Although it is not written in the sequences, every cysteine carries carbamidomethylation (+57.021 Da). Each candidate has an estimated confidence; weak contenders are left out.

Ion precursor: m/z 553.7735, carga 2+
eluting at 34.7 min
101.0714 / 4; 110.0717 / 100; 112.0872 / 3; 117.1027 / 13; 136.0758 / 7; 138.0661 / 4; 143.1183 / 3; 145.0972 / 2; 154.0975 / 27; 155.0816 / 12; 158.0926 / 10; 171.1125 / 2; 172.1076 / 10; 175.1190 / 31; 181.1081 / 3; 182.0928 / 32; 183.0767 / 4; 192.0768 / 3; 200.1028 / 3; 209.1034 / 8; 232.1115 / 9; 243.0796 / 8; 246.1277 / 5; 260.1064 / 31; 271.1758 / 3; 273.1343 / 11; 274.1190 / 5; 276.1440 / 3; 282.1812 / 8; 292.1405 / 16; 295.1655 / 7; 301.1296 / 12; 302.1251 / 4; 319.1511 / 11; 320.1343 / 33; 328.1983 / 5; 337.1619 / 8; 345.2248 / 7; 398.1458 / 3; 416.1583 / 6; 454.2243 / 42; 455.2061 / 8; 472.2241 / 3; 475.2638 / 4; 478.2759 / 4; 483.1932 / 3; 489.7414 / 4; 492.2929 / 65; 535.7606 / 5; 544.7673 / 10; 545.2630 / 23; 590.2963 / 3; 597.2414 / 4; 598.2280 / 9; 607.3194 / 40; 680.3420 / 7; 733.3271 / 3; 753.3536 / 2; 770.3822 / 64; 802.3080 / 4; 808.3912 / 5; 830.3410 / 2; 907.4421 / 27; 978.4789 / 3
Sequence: QAHYDFGLR, probability 0.99
Mods: none
Elemental formula: C50H71N15O14
Monoisotopic mass: 1105.5305 Da
Precursor error: +1.8 ppm
Peaks accounted for: 101.0714 (a(1)) | 110.0717 (imm(H)) | 112.0872 (imm(R-NH3)) | 136.0758 (imm(Y)) | 143.1183 (internal GL-CO) | 158.0926 (y(1)-NH3) | 171.1125 (internal GL) | 172.1076 (a(2)) | 175.1190 (y(1)) | 181.1081 (internal AH-CO) | 182.0928 (b(2)-H2O) | 183.0767 (b(2)-NH3) | 200.1028 (b(2)) | 209.1034 (internal AH) | 271.1758 (y(2)-NH3) | 273.1343 (internal HY-CO) | 301.1296 (internal HY) | 319.1511 (b(3)-H2O) | 320.1343 (b(3)-NH3) | 328.1983 (y(3)-NH3) | 337.1619 (b(3)) | 345.2248 (y(3)) | 416.1583 (internal HYD) | 454.2243 (y(7) 2+) | 475.2638 (y(4)-NH3) | 483.1932 (b(4)-NH3) | 489.7414 (y(8) 2+) | 492.2929 (y(4)) | 544.7673 (prec-H2O 2+) | 545.2630 (prec-NH3 2+) | 590.2963 (y(5)-NH3) | 597.2414 (b(5)-H2O) | 598.2280 (b(5)-NH3) | 607.3194 (y(5)) | 753.3536 (y(6)-NH3) | 770.3822 (y(6)) | 802.3080 (b(7)-NH3) | 907.4421 (y(7)) | 978.4789 (y(8))

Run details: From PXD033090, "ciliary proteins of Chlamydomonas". The sample was sourced from Chlamydomonas reinhardtii. Sample details: strain: 21gr (CC-1690, mt+); genotype: wild type; material: cilia. Peptides were generated by digestion with trypsin. Spectra were acquired by HCD fragmentation; the instrument was Q Exactive HF.